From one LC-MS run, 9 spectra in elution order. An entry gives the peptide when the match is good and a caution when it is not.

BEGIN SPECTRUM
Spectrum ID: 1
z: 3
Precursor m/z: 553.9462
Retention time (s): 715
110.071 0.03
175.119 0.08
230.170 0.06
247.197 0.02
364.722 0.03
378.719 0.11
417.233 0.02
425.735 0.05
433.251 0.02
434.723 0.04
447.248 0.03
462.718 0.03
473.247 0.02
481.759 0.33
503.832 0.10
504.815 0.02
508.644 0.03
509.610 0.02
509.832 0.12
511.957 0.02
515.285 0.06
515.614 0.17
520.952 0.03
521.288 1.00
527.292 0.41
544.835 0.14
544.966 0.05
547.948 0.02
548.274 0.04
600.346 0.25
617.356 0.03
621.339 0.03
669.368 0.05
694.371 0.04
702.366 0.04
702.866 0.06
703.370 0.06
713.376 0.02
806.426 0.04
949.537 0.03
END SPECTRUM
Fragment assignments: 175.119 (y1 +R); 600.346 (y5); 378.719 (b5++); 447.248 (b6++ +H); 669.368 (y6-H3PO4); 806.426 (y7-H3PO4); 481.759 (b7-H3PO4++); 694.371 (b11-H3PO4++); 521.288 (prec-H3PO4+++); 547.948 (prec-H2O+++); 548.274 (prec-NH3+++); 110.071 (imm. H); 230.170 (intact tag)
Peptide call: (+229.16)-NAGQRHS(+79.97)PLSQR
Reliability: 90%
Bonds covered: 4 of 11

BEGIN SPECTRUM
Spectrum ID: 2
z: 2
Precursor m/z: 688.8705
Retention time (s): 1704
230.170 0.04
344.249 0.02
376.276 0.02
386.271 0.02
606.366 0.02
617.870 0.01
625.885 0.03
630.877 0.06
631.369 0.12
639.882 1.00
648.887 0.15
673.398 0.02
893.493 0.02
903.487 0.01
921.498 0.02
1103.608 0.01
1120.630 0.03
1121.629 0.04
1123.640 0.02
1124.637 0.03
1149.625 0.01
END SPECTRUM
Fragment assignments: 376.276 (y1 +K(+229.16)); 606.366 (y3 +TE); 386.271 (b1 +(+229.16)-R); 893.493 (y6-H3PO4); 673.398 (b4-H3PO4); 903.487 (b6-H3PO4); 639.882 (prec-H3PO4++); 230.170 (intact tag)
Peptide call: (+229.16)-RAFS(+79.97)TEK(+229.16)
Reliability: 95%
Bonds covered: 3 of 6

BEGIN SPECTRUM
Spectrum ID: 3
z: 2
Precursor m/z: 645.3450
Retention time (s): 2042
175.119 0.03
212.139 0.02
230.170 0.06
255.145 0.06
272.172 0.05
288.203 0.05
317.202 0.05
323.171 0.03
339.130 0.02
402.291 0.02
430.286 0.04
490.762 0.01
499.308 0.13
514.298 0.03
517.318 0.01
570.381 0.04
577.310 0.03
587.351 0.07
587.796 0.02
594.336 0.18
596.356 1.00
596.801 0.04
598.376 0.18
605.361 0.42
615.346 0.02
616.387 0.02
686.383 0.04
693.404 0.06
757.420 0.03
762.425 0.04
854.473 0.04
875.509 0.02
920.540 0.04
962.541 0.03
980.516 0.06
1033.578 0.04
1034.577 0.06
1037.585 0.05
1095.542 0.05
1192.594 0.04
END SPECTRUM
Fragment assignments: 175.119 (y1 +R); 272.172 (y2 +P); 594.336 (y5 +PPQ); 693.404 (y6 +V); 317.202 (b1 +(+229.16)-S); 430.286 (b2 +L); 255.145 (y2-NH3); 577.310 (y5-NH3); 762.425 (y7-H3PO4); 875.509 (y8-H3PO4); 499.308 (b3-H3PO4); 598.376 (b4-H3PO4); 920.540 (b7-H3PO4); 402.291 (a2); 596.356 (prec-H3PO4++); 323.171 (PPQ internal); 230.170 (intact tag)
Peptide call: (+229.16)-SLS(+79.97)VPPQPR
Reliability: 99%
Bonds covered: 6 of 8

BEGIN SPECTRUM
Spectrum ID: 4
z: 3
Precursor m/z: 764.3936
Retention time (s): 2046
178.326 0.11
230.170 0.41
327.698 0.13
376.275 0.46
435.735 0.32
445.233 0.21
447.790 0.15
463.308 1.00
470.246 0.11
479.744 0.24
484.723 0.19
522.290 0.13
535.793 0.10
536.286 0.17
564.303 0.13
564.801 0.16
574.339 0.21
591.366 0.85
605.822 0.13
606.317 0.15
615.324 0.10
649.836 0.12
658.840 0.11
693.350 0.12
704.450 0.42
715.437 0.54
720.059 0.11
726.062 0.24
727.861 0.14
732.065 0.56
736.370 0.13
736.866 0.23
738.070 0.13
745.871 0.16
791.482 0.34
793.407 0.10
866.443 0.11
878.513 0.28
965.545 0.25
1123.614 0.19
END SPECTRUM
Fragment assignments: 376.275 (y1 +K(+229.16)); 463.308 (y2 +S); 591.366 (y3 +Q); 704.450 (y4 +L); 791.482 (y5 +S); 878.513 (y6 +S); 965.545 (y7 +S); 1123.614 (y9 +GT); 484.723 (b6++); 574.339 (y3-NH3); 327.698 (b4-H3PO4++); 435.735 (b6-H3PO4++); 535.793 (b8-H3PO4++); 564.303 (b9-H3PO4++); 230.170 (intact tag); 564.801 (b9-H3PO4++ isotope)
Peptide call: (+229.16)-RAQS(+79.97)TDSLGTSSSLQSK(+229.16)
Reliability: 95%
Bonds covered: 9 of 16

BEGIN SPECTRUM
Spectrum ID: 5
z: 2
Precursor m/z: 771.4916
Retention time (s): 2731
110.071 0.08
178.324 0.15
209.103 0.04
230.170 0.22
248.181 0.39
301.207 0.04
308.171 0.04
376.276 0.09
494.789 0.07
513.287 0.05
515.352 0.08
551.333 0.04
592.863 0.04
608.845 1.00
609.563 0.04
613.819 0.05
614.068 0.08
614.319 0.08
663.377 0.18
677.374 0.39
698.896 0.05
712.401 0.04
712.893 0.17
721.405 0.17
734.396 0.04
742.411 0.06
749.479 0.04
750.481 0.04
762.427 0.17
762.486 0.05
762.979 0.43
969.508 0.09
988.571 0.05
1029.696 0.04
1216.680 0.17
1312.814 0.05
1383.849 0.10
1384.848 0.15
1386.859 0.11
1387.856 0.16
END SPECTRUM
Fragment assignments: 376.276 (y1 +K(+229.16)); 1029.696 (y7); 515.352 (y7++); 513.287 (b3 +(+229.16)-GPE); 762.486 (prec-H2O++); 762.979 (prec-NH3++); 230.170 (intact tag)
Peptide call: (+229.16)-GPEIRTGLIK(+229.16)
Reliability: 60%

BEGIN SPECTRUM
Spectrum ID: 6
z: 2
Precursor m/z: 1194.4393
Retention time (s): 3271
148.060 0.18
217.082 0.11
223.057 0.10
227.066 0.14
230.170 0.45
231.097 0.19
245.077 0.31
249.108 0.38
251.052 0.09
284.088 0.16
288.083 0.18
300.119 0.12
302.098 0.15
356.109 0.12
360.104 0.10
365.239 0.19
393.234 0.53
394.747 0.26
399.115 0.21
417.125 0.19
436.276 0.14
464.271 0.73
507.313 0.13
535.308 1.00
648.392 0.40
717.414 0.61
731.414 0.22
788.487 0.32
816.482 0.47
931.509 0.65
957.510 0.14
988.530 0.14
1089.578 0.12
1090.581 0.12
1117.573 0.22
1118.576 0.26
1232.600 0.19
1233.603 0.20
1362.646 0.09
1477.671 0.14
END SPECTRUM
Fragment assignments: 148.060 (y1 +E); 249.108 (y2 +T); 393.234 (b1 +(+229.16)-Y); 464.271 (b2 +A); 535.308 (b3 +A); 648.392 (b4 +L); 231.097 (y2-H2O); 717.414 (b5-H3PO4); 816.482 (b6-H3PO4); 931.509 (b7-H3PO4); 988.530 (b8-H3PO4); 1117.573 (b9-H3PO4); 1232.600 (b10-H3PO4); 365.239 (a1); 436.276 (a2); 507.313 (a3); 217.082 (ED-CO internal); 223.057 (C(+45.99)T-CO internal); 227.066 (ED-H2O internal); 245.077 (ED internal); 251.052 (C(+45.99)T internal); 284.088 (DGE-H2O internal); 288.083 (GDD internal); 302.098 (DGE internal); 360.104 (DED internal); 417.125 (DGED internal); 230.170 (intact tag); 1118.576 (b9-H3PO4 isotope); 1233.603 (b10-H3PO4 isotope)
Peptide call: (+229.16)-YAALS(+79.97)VDGEDEDEGDDC(+45.99)TE
Reliability: 99%
Bonds covered: 6 of 18

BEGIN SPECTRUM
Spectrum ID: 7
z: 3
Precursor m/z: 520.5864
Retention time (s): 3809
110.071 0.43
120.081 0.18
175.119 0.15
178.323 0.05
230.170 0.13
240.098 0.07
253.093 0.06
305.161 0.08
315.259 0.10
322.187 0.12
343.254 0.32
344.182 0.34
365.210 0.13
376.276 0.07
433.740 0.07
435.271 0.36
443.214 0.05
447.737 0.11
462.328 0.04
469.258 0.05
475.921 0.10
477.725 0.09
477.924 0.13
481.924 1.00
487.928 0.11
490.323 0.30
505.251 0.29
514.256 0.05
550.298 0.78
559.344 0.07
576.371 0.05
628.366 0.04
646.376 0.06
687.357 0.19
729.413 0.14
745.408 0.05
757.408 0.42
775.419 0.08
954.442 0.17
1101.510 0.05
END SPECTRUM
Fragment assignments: 175.119 (y1 +R); 322.187 (y2 +F); 435.271 (y3 +I); 550.298 (y4 +D); 687.357 (y5 +H); 344.182 (y5++); 343.254 (b1 +(+229.16)-I); 490.323 (b2 +F); 305.161 (y2-NH3); 443.214 (y7-H3PO4++); 559.344 (b3-H2O); 646.376 (b4-H3PO4); 775.419 (b5-H3PO4); 514.256 (b7-H3PO4++); 315.259 (a1); 462.328 (a2); 487.928 (prec-H3PO4+++); 253.093 (HD internal); 110.071 (imm. H); 120.081 (imm. F); 230.170 (intact tag)
Peptide call: (+229.16)-IFSS(+79.97)EHDIFR
Reliability: 75%
Lower-ranked matches: (+229.16)-IFS(+79.97)SEHDIFR (20%)

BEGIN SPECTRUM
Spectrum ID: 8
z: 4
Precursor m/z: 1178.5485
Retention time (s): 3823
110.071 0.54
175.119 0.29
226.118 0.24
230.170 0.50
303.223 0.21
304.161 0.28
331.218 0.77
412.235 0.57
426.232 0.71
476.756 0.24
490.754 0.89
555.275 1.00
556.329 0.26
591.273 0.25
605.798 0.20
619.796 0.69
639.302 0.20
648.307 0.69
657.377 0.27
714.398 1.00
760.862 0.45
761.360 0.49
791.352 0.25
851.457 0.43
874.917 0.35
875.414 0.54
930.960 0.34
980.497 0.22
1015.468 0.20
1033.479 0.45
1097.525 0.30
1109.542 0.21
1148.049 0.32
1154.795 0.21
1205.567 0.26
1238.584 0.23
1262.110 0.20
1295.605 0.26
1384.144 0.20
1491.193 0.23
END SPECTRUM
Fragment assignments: 175.119 (y1 +R); 304.161 (y2 +E); 591.273 (y5 +ASE); 791.352 (y7 +AE); 1033.479 (y9 +IE); 331.218 (b1 +(+229.16)-T); 556.329 (b4 +PGA); 657.377 (b5 +T); 714.398 (b6 +G); 851.457 (b7 +H); 426.232 (b7++); 980.497 (b8 +E); 490.754 (b8++); 1109.542 (b9 +E); 555.275 (b9++); 1238.584 (b10 +E); 619.796 (b10++); 1295.605 (b11 +G); 648.307 (b11++); 760.862 (b13++ +PQ); 874.917 (b15++ +LD); 1015.468 (y9-H2O); 930.960 (y15-H3PO4++); 1097.525 (y18-H3PO4++); 1148.049 (y19-H3PO4++); 639.302 (b11-H2O++); 303.223 (a1); 226.118 (PQ internal); 110.071 (imm. H); 230.170 (intact tag); 761.360 (b13++ isotope); 875.414 (b15++ isotope)
Peptide call: (+229.16)-TPGATGHEEEGPQLDVEDLNTGFEGS(+79.97)K(+229.16)TQDIEAEASEER
Reliability: 60%
Lower-ranked matches: (+229.16)-TPGATGHEEEGPQLDVEDLNTGFEGSK(+229.16)T(+79.97)QDIEAEASEER (35%)

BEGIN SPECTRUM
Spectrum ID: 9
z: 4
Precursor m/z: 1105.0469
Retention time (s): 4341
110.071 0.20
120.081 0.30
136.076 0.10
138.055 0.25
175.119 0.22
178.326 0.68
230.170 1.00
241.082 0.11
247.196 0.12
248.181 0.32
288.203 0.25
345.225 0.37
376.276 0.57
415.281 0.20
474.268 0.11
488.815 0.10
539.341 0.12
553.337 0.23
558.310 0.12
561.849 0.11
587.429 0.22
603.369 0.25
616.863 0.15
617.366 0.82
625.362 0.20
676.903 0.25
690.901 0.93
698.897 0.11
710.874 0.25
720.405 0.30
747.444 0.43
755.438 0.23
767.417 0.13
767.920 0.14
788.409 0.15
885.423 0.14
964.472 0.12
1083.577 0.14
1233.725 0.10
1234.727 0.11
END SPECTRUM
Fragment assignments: 175.119 (y1 +R); 288.203 (y2 +L); 345.225 (y3 +G); 474.268 (y4 +E); 720.405 (y6 +FV); 964.472 (y8 +ED); 587.429 (b1 +(+229.16)-K(+229.16)); 415.281 (b3++ +IE); 488.815 (b4++ +F); 553.337 (b5++ +E); 1233.725 (b6 +Q); 617.366 (b6++); 690.901 (b7++ +F); 747.444 (b8++ +L); 120.081 (imm. F); 136.076 (imm. Y); 230.170 (intact tag); 1234.727 (b6 isotope)
Peptide call: (+229.16)-K(+229.16)IEFEQFLPM(+15.99)MQAISNNK(+229.16)DQGGY(+79.97)EDFVEGLR
Reliability: 65%
Lower-ranked matches: (+229.16)-K(+229.16)IEFEQFLPM(+15.99)MQAIS(+79.97)NNK(+229.16)DQGGYEDFVEGLR (10%); (+229.16)-K(+229.16)IEFEQFLPMM(+15.99)QAIS(+79.97)NNK(+229.16)DQGGYEDFVEGLR (10%)

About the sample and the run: Sample from Mus musculus. Conditions of this sample: strain: C57BL/6J; material: quadriceps muscle; extract: TiO2 phosphopeptide enrichment (acetyl-lysine flow-through); sex: male; mixed groups: young, aged, aged + Corylin, pooled reference. The sample was digested using trypsin. Data acquired on Orbitrap Fusion Lumos.